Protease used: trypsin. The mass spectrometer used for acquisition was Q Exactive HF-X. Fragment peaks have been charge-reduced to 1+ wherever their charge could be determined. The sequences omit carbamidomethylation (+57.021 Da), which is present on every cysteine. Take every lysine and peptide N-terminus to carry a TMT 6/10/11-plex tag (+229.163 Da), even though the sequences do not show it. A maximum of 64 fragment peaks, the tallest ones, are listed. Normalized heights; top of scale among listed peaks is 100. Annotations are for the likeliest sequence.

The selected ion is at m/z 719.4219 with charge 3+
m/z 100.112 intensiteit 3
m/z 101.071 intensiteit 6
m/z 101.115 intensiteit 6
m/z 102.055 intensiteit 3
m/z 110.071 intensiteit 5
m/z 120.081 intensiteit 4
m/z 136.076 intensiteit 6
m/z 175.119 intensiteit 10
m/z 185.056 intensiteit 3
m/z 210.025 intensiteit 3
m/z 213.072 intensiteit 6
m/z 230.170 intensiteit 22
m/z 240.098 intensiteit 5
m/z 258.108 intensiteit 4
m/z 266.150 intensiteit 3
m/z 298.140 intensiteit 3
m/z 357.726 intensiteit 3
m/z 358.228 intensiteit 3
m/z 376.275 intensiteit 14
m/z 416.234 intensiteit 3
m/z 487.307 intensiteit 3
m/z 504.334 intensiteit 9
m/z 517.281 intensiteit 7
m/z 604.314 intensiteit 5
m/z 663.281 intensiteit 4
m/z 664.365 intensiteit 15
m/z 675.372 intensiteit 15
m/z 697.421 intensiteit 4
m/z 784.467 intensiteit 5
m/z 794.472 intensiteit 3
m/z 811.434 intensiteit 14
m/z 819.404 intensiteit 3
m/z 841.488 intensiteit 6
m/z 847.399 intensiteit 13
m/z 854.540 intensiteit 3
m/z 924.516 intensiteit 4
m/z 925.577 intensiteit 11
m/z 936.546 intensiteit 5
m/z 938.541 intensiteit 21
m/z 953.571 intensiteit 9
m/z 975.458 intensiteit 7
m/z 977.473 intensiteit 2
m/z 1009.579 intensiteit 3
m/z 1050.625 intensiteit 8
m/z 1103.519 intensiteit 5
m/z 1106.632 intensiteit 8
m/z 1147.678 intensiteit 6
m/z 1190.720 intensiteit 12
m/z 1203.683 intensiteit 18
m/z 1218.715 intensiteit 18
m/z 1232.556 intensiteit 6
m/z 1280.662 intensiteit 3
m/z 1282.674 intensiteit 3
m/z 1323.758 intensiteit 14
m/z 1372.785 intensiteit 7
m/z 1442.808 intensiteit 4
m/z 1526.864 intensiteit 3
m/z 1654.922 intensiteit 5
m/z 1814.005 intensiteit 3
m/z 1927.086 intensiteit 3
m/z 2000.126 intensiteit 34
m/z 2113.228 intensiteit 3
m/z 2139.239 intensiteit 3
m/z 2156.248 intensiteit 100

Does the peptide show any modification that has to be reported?
No, there is none to report.

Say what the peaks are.
175.119 = y1+ | 784.467 = y7+ | 841.488 = y8+ | 938.541 = y9+ | 1009.579 = y10+ | 1106.632 = y11+ | 1203.683 = y12+ | 1442.808 = y15+ | 1814.005 = y18+ | 357.726 = b4++ | 953.571 = b7+ | 1050.625 = b8+ | 1147.678 = b9+ | 1218.715 = b10+ | 1372.785 = b12+ | 1526.864 = b14+ | 1654.922 = b15+ | 697.421 = b4-NH3+ | 794.472 = b5-NH3+ | 936.546 = b7-NH3+ | 925.577 = a7+ | 1190.720 = a10+ | 2156.248 = precursor+ | 266.150 = int. APP | 101.071 = imm(Q) | 230.170 = cleaved tag

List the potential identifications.
LQSRPAAPPAPGPGQLTLR, near certain, 99%

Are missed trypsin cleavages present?
Missed sites: 0.